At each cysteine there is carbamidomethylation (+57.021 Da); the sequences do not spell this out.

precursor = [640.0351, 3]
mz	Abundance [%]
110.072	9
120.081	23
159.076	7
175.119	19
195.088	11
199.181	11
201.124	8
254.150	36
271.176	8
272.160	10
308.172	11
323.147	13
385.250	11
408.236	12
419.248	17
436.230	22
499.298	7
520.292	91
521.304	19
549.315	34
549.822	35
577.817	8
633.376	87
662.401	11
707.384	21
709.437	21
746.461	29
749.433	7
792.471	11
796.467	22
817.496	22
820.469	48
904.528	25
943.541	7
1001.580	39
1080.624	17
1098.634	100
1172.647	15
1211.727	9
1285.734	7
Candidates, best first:
* ASILQGHLPPSALLTMLR - very strong, 99%
Formula: C86H148N24O23S
Mass error: -1.8 ppm
Intensity explained: 80%
From protein: BLOC-2 complex member HPS6 (HPS6, Q86YV9)
Taxon: Homo sapiens
Observed mass: 1917.083 Da
Peaks accounted for:
110.072 → imm. H
159.076 → b2
175.119 → y1
195.088 → internal GH
201.124 → internal SI
254.150 → b3-H2O
271.176 → y2-NH3
272.160 → b3
308.172 → internal GHL
323.147 → internal QGH
419.248 → y3
436.230 → internal LQGH
520.292 → y4
549.822 → y10^2+
577.817 → b12-H2O^2+
633.376 → y5
707.384 → b7
746.461 → y6
792.471 → a8
817.496 → y7
820.469 → b8
904.528 → y8
1001.580 → y9
1080.624 → y10-H2O
1098.634 → y10
1172.647 → b12
1211.727 → y11
1285.734 → b13

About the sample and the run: The biological source of the sample is Homo sapiens. Acquired with HCD fragmentation.